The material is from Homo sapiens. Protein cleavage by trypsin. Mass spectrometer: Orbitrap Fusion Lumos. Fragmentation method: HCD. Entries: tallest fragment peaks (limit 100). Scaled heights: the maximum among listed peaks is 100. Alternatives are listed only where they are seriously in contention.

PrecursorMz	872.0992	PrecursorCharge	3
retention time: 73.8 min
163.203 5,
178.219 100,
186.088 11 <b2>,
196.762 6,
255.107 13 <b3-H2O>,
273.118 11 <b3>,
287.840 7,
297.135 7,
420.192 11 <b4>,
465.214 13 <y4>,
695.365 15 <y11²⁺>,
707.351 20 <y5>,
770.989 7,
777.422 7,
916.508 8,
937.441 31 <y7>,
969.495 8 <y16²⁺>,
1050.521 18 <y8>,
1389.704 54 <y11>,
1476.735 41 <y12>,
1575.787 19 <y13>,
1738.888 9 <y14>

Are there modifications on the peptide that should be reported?
Modified: yes (a diglycine remnant of ubiquitin on K19 and carbamidomethylation on C22).

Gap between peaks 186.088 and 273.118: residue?
For a gap of 87.030, the match is serine (S), with residue mass 87.032.

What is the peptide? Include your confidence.
1. ANSFVGTAQYVSPELLTEK(gg)SAC(cam)K (prob. 99%)